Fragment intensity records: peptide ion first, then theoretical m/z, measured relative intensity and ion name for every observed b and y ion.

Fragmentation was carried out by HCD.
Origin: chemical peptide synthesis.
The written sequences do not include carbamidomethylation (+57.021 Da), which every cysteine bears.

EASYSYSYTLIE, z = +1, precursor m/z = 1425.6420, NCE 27
261.145  167 <y2>
288.119  243 <b3>
451.182  373 <b4>
475.276  142 <y4>
538.214  446 <b5>
701.278  681 <b6>
788.310  597 <b7>
951.373  372 <b8>
1052.421  1000 <b9>
1165.505  594 <b10>
1278.589  406 <b11>

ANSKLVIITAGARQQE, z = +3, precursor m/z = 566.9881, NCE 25
148.060  144 <y1>
186.087  40 <b2>
273.119  15 <b3>
276.119  22 <y2>
307.187  9 <b6^2+>
316.162  7 <y5^2+>
344.672  44 <y6^2+>
363.729  53 <b7^2+>
380.191  118 <y7^2+>
401.214  18 <b4>
404.178  8 <y3>
420.271  84 <b8^2+>
430.715  159 <y8^2+>
470.795  214 <b9^2+>
487.257  43 <y9^2+>
506.314  24 <b10^2+>
514.298  41 <b5>
534.824  35 <b11^2+>
560.279  78 <y4>
613.367  206 <b6>
631.316  163 <y5>
648.393  69 <b13^2+>
688.337  1000 <y6>
712.423  102 <b14^2+>
726.451  714 <b7>
757.438  20 <y14^2+>
759.374  430 <y7>
776.452  93 <b15^2+>
839.535  281 <b8>
860.422  473 <y8>
940.583  69 <b9>
973.506  44 <y9>
1011.620  13 <b10>

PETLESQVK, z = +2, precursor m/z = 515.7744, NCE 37
147.113  686 <y1>
227.103  1000 <b2>
246.181  271 <y2>
328.150  414 <b3>
374.240  81 <y3>
441.234  82 <b4>
461.272  570 <y4>
570.277  152 <b5>
590.314  393 <y5>
657.309  99 <b6>
703.398  308 <y6>
785.368  72 <b7>
804.446  863 <y7>
933.489  613 <y8>

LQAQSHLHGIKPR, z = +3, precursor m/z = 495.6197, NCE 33
175.119  94 <y1>
242.150  222 <b2>
272.172  118 <y2>
285.690  19 <y5^2+>
313.187  29 <b3>
354.219  90 <y6^2+>
389.714  16 <b7^2+>
400.267  99 <y3>
410.761  33 <y7^2+>
479.291  91 <y8^2+>
486.754  45 <b9^2+>
513.351  33 <y4>
522.807  210 <y9^2+>
570.372  273 <y5>
586.836  74 <y10^2+>
622.355  1000 <y11^2+>
686.384  129 <y12^2+>
707.431  275 <y6>
778.421  51 <b7>
820.515  105 <y7>
957.574  31 <y8>
1044.606  44 <y9>

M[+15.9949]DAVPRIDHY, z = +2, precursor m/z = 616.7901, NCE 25
182.081  78 <y1>
263.070  317 <b2>
319.140  155 <y2>
334.107  436 <b3>
400.706  36 <y6^2+>
433.175  187 <b4>
434.167  44 <y3>
450.240  18 <y7^2+>
457.724  40 <b8^2+>
485.759  240 <y8^2+>
526.253  472 <b9^2+>
543.272  19 <y9^2+>
686.329  12 <b6>
703.352  21 <y5>
799.413  54 <b7>
800.405  1000 <y6>
899.473  206 <y7>
914.440  269 <b8>
970.510  191 <y8>
1051.499  66 <b9>
1085.537  76 <y9>

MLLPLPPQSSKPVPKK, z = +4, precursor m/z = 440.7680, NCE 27
147.113  123 <y1>
245.132  203 <b2>
275.208  20 <y2>
284.694  22 <y5^2+>
348.742  10 <y6^2+>
358.216  157 <b3>
365.889  14 <y10^3+>
372.261  112 <y3>
398.240  302 <y11^3+>
435.774  36 <y8^2+>
455.269  259 <b4>
468.285  137 <y13^3+>
499.803  53 <y9^2+>
505.980  20 <y14^3+>
548.330  816 <y10^2+>
568.353  159 <b5>
596.856  1000 <y11^2+>
653.398  45 <y12^2+>
701.924  36 <y13^2+>
783.509  21 <y7>
870.541  86 <y8>
998.599  9 <y9>
1095.652  10 <y10>

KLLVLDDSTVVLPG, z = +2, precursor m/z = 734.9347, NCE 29
173.092  1000 <y2>
242.186  4 <b2>
286.176  116 <y3>
355.270  12 <b3>
454.339  30 <b4>
493.282  11 <b9^2+>
542.816  37 <b10^2+>
567.423  32 <b5>
592.350  34 <b11^2+>
682.450  17 <b6>
797.477  16 <b7>
884.509  18 <b8>
985.556  90 <b9>
1084.625  262 <b10>
1183.693  332 <b11>
1296.777  321 <b12>

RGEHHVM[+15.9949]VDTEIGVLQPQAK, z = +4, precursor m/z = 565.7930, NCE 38
147.113  156 <y1>
218.150  114 <y2>
309.149  99 <b5^2+>
343.172  56 <b3>
346.208  50 <y3>
358.683  144 <b6^2+>
432.201  288 <b7^2+>
443.261  1000 <y4>
480.231  159 <b4>
481.735  162 <b8^2+>
539.248  382 <b9^2+>
571.320  95 <y5>
589.772  230 <b10^2+>
617.290  144 <b5>
654.294  737 <b11^2+>
684.404  356 <y6>
710.836  50 <b12^2+>
716.359  151 <b6>
739.346  279 <b13^2+>
783.472  31 <y7>
840.494  146 <y8>
863.394  30 <b7>

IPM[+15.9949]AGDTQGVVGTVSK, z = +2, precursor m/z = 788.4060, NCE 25
147.113  19 <y1>
211.144  25 <b2>
234.145  71 <y2>
333.213  27 <y3>
358.180  25 <b3>
429.217  37 <b4>
434.261  9 <y4>
491.282  95 <y5>
590.351  79 <y6>
601.265  39 <b6>
683.338  87 <y14^2+>
702.313  9 <b7>
731.864  1000 <y15^2+>
746.441  43 <y8>
830.371  10 <b8>
874.499  29 <y9>
975.547  75 <y10>
986.461  51 <b10>
1085.530  44 <b11>
1147.595  97 <y12>
1218.632  123 <y13>
1342.667  23 <b14>
1365.668  69 <y14>

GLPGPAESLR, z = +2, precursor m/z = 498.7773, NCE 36
171.113  34 <b2>
175.119  68 <y1>
268.166  2 <b3>
288.203  21 <y2>
325.187  6 <b4>
336.687  657 <y6^2+>
365.198  75 <y7^2+>
375.235  137 <y3>
413.725  452 <y8^2+>
470.267  3 <y9^2+>
504.278  202 <y4>
575.315  294 <y5>
672.367  524 <y6>
729.389  1000 <y7>
826.442  343 <y8>

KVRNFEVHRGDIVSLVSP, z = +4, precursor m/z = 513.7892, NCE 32
116.071  1000 <y1>
203.103  589 <y2>
228.171  12 <b2>
384.272  53 <b3>
437.251  12 <b7^2+>
446.906  91 <b11^3+>
484.600  46 <b12^3+>
502.287  41 <y5>
517.623  51 <b13^3+>
546.634  178 <b14^3+>
556.962  103 <y15^3+>
584.329  45 <b15^3+>
590.328  27 <y11^2+>
642.018  15 <y17^3+>
646.362  29 <b17^3+>
669.855  110 <b11^2+>
726.397  146 <b12^2+>
774.426  21 <b6>
775.931  78 <b13^2+>
819.447  289 <b14^2+>
875.989  403 <b15^2+>
925.523  27 <b16^2+>

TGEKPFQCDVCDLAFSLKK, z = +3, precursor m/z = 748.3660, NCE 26
147.113  475 <y1>
159.076  299 <b2>
275.208  181 <y2>
288.119  240 <b3>
394.701  98 <b7^2+>
403.760  92 <y7^2+>
416.214  212 <b4>
475.324  279 <y4>
532.229  945 <b9^2+>
541.289  502 <y9^2+>
581.763  238 <b10^2+>
590.823  412 <y10^2+>
622.392  405 <y5>
660.335  227 <b6>
661.779  157 <b11^2+>
693.429  744 <y6>
719.292  510 <b12^2+>
728.352  340 <y12^2+>
788.394  688 <b7>
792.381  275 <y13^2+>
806.513  289 <y7>
811.353  152 <b14^2+>
914.442  980 <y15^2+>
921.540  589 <y8>
978.490  203 <y16^2+>
1048.993  221 <b18^2+>
1063.451  491 <b9>
1081.571  1000 <y9>
1162.520  321 <b10>

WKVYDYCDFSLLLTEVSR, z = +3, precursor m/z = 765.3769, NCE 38
158.094  49 <b2^2+>
175.119  257 <y1>
262.151  96 <y2>
315.182  108 <b2>
361.219  241 <y3>
414.250  110 <b3>
490.262  269 <y4>
577.313  61 <b4>
591.310  942 <y5>
692.340  91 <b5>
704.394  1000 <y6>
817.478  650 <y7>
855.404  56 <b6>
930.562  243 <y8>
1017.594  229 <y9>
1130.461  113 <b8>
1164.662  44 <y10>
1364.562  43 <b10>